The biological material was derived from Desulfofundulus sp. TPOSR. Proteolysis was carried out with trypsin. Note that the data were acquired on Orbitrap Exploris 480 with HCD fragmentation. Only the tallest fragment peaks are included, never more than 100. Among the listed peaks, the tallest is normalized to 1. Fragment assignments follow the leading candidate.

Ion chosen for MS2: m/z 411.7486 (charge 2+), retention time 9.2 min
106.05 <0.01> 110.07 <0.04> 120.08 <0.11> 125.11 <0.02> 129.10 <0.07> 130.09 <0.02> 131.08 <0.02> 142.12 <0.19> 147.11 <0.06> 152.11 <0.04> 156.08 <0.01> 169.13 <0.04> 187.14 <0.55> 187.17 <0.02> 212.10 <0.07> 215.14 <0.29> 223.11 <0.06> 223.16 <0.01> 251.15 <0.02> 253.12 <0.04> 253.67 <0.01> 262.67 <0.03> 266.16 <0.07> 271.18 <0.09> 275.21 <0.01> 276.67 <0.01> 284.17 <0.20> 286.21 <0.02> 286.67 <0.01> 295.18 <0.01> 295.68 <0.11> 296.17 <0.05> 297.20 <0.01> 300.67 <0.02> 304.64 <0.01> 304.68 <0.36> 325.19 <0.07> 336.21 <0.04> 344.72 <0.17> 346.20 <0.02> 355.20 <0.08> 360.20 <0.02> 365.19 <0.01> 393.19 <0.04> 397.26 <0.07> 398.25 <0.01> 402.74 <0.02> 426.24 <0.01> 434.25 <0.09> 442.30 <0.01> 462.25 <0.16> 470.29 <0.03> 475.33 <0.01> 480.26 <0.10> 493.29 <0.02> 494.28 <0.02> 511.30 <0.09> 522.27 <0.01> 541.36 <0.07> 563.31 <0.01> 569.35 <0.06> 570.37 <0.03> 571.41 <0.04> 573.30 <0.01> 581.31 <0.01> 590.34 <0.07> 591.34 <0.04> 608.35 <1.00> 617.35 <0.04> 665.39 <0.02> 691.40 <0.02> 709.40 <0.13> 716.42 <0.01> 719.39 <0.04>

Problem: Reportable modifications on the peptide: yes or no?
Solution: No, nothing to report.

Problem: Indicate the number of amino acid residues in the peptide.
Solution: 7 residues.

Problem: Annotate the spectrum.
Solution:
y1 147.11
y2 284.17
y3 397.26
y4 511.30
y5 608.35
y5^2 304.68
y6 709.40
y6^2 355.20
b2 215.14
b4 426.24
y1-H2O 129.10
y1-NH3 130.09
y2-H2O 266.16
y4-H2O 493.29
y6-H2O 691.40
y6-H2O^2 346.20
a2 187.14
int. PN 212.10
int. IH-CO 223.16
int. IH 251.15
int. PNI 325.19
int. NIH 365.19
int. PNIH 462.25
Imm-H 110.07

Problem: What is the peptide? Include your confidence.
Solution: ITPNIHK (prob. 0.99)

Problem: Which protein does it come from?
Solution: Peptide deformylase (def, A0A1M6BPS5, Desulfofundulus thermosubterraneus), residues 24 to 30.

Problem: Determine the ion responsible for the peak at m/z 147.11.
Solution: m/z 147.11, ion y1, the last residue (K), charge 1+.

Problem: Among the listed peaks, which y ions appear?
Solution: y1, y2, y3, y4, y5 and y6.

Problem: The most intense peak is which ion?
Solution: At m/z 608.35 the ion is y5, which denotes the last 5 residues (PNIHK), charge 1+.